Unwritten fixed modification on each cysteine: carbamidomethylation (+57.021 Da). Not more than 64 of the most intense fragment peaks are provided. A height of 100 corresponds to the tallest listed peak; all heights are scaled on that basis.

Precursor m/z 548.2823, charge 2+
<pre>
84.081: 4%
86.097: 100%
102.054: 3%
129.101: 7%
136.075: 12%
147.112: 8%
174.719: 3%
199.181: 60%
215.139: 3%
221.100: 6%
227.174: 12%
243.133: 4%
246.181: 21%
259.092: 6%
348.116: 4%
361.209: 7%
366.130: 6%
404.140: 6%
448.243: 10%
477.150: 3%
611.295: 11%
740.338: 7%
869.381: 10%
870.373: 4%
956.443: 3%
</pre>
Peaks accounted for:
y(1) 147.112
y(2) 246.181
y(3) 361.209
y(4) 448.243
y(5) 611.295
y(6) 740.338
y(7) 869.381
b(2) 227.174
y(1)-H2O 129.101
a(2) 199.181
internal IE-CO 215.139
internal IE 243.133
internal EE 259.092
immonium K-NH3 84.081
immonium L/I 86.097
immonium E 102.054
immonium Y 136.075
Proposed sequence: IIEEYSDVK (prob. 0.99)
Elemental formula: C49H78N10O18
Calculated mass: 1094.5496 Da
Precursor mass error: +0.4 ppm
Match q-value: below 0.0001
Protein: UDP-N-acetylglucosamine 2-epimerase (non-hydrolyzing) (cps4I, A0A0H2UNF3)
Residues: 224-232
Protein's organism: Streptococcus pneumoniae
Observed mass: 1094.550 Da

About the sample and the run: Species listed for the study: Streptococcus pneumoniae TIGR4 and Streptococcus pneumoniae D39. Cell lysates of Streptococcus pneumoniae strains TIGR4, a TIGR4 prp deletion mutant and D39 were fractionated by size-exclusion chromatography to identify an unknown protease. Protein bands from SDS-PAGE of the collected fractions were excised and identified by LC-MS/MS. Protease used: trypsin. Tandem mass spectra were obtained on Q Exactive HF.